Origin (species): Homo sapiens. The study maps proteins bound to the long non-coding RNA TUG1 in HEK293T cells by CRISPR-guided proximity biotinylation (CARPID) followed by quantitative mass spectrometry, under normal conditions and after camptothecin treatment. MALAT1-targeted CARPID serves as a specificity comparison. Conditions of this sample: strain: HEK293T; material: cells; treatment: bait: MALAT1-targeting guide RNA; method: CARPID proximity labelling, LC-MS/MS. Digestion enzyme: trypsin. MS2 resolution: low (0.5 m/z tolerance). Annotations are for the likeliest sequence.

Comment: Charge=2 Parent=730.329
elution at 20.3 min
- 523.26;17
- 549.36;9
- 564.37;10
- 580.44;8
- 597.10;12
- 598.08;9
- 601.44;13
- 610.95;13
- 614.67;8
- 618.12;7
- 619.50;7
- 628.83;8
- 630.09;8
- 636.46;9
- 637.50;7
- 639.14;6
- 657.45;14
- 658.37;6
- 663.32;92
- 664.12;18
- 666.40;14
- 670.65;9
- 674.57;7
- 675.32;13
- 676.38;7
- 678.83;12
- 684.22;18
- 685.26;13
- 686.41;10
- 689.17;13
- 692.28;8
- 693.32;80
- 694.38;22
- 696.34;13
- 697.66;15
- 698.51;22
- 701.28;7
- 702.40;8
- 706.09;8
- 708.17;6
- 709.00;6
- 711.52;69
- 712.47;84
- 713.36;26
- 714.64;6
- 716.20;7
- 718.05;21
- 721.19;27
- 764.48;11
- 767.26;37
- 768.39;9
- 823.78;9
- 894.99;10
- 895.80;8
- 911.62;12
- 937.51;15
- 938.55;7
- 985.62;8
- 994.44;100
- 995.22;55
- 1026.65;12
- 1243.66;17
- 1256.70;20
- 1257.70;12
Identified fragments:
| m/z | ion |
|---|---|
| 696.34 | y6 |
| 767.26 | y7 +A |
| 937.51 | y9 +GI |
| 523.26 | b5 |
| 580.44 | b6 +G |
| 693.32 | b7 +I |
| 764.48 | b8 +A |
| 1256.70 | b12 |
| 628.83 | b12 2+ |
| 675.32 | b7-H2O |
| 721.19 | p-H2O 2+ |
| 694.38 | b7 iso1 |
| 768.39 | y7 iso1 |
| 938.55 | y9 iso1 |
| 1257.70 | b12 iso1 |
Call: ASHNIGIAM(ox)DTEQG, 99%
Modified residues: oxidation on M9
Monoisotopic mass: 1458.6409 Da
Explained intensity: 26%
Bond coverage: 5 of 13
Species: Homo sapiens
Precursor neutral mass: 1458.643 Da